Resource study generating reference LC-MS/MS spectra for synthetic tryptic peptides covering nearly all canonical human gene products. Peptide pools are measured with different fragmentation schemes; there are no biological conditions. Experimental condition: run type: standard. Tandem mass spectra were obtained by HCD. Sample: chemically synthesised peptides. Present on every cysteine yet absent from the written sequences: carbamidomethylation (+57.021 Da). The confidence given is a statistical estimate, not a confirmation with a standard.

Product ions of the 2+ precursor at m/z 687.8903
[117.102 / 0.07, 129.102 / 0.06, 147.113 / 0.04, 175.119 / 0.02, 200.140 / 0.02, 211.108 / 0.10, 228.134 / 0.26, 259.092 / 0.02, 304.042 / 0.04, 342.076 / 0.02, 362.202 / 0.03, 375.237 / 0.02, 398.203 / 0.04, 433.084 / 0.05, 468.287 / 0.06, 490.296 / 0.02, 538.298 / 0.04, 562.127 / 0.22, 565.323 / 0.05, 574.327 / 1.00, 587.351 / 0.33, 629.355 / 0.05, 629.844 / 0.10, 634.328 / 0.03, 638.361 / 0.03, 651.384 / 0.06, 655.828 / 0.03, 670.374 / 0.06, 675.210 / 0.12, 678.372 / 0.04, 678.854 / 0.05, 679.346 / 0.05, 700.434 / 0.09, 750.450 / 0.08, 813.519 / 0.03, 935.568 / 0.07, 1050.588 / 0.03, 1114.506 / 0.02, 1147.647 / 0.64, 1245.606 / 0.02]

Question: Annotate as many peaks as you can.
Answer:
ion	m/z
y1	175.119
y3	375.237
y4	538.298
y5	651.384
y6	750.450
y8	935.568
y8++	468.287
y9	1050.588
y10	1147.647
y10++	574.327
y11++	638.361
b2	228.134
y10-H2O++	565.323
y11-H2O++	629.355
y11-NH3++	629.844
b2-NH3	211.108
a2	200.140
int PDGK	398.203

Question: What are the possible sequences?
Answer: VQPDGKVLYSLR, 0.99

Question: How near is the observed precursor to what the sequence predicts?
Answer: With a calculated m/z of 687.8906, the error comes to -0.5 ppm.

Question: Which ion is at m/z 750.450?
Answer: Identity of m/z 750.450: y6 - the last 6 residues (VLYSLR), charge 1+.

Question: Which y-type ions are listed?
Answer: y1, y3, y4, y5, y6, y8, y9, y10 and y11.